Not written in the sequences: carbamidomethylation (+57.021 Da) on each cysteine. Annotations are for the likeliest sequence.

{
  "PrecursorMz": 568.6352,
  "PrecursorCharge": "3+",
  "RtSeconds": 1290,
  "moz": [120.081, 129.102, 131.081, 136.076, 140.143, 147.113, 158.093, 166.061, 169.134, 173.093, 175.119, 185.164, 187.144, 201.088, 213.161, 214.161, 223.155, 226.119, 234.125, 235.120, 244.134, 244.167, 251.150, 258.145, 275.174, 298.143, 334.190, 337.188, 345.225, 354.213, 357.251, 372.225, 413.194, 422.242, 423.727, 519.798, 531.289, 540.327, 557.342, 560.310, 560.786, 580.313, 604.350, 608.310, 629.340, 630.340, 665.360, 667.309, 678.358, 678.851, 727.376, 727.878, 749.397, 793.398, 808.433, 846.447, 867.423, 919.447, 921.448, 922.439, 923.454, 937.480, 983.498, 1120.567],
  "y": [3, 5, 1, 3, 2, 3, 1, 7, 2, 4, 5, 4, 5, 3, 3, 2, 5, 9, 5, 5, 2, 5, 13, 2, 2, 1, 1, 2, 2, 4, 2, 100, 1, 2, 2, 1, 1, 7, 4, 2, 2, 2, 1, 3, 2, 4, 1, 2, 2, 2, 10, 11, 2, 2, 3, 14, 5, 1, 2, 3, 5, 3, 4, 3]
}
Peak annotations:
846.447: y8
251.150: b2
727.878: y13++ iso1
727.376: y13++
223.155: a2
175.119: y1
983.498: y9
1120.567: y10
608.310: internal PHVHH
120.081: immonium F
345.225: y3
678.358: y6
749.397: y7
423.727: y8++
560.786: y10++
678.851: y12++
158.093: y1-NH3
531.289: y5
334.190: internal PHV
Proposed peptide: LHPHVHHPAFADVAR
Conf.: 99%
Close rivals: -
PTMs: none; Formula: C78H114N26O18; Error: +2.0 ppm; Intensity explained: 27%; Bonds covered: 10 of 14; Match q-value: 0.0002; Precursor neutral mass: 1702.884 Da

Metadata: Digestion protease: trypsin. Acquisition details: instrument LTQ Orbitrap Elite, fragmentation HCD.